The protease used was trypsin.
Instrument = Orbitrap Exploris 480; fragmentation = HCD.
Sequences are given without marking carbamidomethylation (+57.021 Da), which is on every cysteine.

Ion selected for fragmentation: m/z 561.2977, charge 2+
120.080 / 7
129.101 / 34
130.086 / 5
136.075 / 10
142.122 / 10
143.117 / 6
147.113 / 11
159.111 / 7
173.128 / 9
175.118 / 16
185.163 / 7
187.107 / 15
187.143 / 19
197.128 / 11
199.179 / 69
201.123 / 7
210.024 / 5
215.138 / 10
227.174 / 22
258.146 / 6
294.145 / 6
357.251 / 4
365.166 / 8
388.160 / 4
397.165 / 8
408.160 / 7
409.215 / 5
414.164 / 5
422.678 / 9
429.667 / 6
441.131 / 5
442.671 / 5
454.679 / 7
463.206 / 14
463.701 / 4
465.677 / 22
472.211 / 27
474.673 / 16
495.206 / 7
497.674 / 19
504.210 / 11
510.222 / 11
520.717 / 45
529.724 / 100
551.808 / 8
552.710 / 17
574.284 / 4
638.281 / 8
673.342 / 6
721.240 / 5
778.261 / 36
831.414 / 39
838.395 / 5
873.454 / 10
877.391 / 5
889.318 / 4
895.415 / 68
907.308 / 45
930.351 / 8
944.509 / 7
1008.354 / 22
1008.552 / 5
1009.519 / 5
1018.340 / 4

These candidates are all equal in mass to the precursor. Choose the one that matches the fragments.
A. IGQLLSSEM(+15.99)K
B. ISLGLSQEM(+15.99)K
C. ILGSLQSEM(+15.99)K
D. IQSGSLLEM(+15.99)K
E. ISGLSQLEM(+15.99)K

Selected: C, ILGSLQSEM(+15.99)K. For the b and y ions, the match counts are 3 for A, 4 for B, 7 for C, 2 for D and 4 for E.

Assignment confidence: 0.99
Peaks accounted for: 129.101 (y1-18); 130.086 (y1-17); 147.113 (y1); 199.179 (a2); 227.174 (b2); 258.146 (internal LGS); 294.145 (y2); 510.222 (y4); 574.284 (y5-64); 638.281 (y5); 831.414 (y8-64); 838.395 (y7); 895.415 (y8)